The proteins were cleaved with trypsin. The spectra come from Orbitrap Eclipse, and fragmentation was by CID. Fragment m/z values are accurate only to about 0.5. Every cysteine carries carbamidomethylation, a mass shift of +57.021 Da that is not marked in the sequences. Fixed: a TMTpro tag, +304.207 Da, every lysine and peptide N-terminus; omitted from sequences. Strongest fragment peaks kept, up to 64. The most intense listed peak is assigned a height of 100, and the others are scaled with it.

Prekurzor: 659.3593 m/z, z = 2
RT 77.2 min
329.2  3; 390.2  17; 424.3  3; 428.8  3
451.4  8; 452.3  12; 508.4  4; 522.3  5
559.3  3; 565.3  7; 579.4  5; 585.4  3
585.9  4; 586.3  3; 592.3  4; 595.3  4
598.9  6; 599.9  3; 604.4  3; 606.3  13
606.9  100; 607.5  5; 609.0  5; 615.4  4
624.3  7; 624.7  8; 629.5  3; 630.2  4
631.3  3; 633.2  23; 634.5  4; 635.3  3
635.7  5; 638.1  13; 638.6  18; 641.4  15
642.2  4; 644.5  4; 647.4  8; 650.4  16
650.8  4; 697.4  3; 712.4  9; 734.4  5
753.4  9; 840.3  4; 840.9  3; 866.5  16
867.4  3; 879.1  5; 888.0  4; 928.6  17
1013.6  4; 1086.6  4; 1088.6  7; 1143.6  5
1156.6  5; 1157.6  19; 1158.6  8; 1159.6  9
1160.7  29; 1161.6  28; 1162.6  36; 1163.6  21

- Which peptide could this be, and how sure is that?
  #1 FLFSESAGR	99%

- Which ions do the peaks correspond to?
  * 390.2 = y4
* 424.3 = a1
* 452.3 = b1
* 565.3 = b2
* 606.3 = y6
* 650.4 = p-H2O++
* 712.4 = b3
* 753.4 = y7
* 866.5 = y8
* 867.4 = y8 isotope
* 928.6 = b5
* 1086.6 = b7
* 1143.6 = b8

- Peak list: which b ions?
  b1, b2, b3, b5, b7 and b8.

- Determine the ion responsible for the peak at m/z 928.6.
  That's b5 at m/z 928.6, in other words the first 5 residues (FLFSE), charge 1+.